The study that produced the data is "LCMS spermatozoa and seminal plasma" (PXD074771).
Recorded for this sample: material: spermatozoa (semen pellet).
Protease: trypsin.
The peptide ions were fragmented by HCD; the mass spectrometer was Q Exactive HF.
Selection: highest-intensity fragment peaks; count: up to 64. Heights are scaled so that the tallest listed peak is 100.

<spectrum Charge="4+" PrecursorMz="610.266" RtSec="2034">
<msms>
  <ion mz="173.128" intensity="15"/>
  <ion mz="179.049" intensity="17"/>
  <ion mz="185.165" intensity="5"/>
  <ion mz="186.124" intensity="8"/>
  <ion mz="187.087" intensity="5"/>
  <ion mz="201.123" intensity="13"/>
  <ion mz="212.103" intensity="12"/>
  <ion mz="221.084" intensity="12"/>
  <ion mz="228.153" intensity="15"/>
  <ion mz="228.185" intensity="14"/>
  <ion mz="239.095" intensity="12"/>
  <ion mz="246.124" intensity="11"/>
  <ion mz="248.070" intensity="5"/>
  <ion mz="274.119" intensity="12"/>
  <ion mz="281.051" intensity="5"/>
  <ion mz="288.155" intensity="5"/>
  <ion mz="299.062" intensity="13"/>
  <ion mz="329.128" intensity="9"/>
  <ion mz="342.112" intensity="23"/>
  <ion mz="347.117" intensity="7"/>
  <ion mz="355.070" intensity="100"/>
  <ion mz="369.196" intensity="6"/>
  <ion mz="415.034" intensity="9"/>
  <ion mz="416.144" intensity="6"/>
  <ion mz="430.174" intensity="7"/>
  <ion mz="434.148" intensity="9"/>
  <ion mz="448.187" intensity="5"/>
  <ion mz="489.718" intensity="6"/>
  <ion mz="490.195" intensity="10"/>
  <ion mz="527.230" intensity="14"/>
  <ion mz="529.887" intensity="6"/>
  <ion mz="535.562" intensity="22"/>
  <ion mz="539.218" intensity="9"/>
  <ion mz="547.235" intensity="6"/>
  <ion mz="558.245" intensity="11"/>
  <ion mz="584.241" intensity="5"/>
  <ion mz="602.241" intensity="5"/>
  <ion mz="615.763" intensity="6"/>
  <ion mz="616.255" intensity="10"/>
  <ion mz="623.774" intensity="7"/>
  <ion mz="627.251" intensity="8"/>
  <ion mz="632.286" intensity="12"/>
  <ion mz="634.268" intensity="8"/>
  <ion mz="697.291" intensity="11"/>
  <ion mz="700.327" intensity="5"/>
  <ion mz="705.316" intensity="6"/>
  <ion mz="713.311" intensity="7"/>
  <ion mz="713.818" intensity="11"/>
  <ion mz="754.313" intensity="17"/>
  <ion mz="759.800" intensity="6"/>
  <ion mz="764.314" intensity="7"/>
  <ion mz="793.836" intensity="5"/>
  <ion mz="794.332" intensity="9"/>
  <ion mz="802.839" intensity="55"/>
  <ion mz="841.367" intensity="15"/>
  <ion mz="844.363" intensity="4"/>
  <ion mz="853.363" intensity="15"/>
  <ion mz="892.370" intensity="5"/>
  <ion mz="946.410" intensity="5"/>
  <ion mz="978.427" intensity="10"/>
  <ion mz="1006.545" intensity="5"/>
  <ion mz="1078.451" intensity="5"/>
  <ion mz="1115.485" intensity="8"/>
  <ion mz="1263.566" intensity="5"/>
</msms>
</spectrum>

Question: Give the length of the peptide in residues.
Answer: 19 residues in total.

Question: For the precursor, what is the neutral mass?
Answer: Using (m/z − 1.00728) × 4, the mass is 2437.035 Da.

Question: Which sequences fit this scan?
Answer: {"ISWC[Carbamidomethyl]SVTPNYDHHGAWK[Carbamidomethyl]YC[Carbamidomethyl]": 0.90}

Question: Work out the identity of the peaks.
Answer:
802.839: y12++
342.112: y2
535.562: y12+++
179.049: y1
754.313: y11++
173.128: a2
841.367: y6
853.363: y13++
527.230: y3
201.123: b2
274.119: int. SW
212.103: int. PN
558.245: y8++
246.124: int. SW-CO
697.291: y10++
616.255: b5-H2O
978.427: y7
490.195: int. PNYD
794.332: y12-NH3++
434.148: int. SWC[Carbamidomethyl]
1115.485: y8
634.268: b5
627.251: int. PNYDH
347.117: int. WC[Carbamidomethyl]
713.311: y4
764.314: int. PNYDHH
489.718: y7++
369.196: b3-H2O
615.763: y9++
547.235: b4
793.836: y12-H2O++
288.155: int. SVT
248.070: int. C[Carbamidomethyl]S
946.410: y15++
448.187: int. C[Carbamidomethyl]SVT
844.363: y13-H2O++

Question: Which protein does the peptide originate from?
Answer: Seminal plasma protein HSP-1 (P81121), residues 102 to 120 (other genes whose proteins hold it: 2).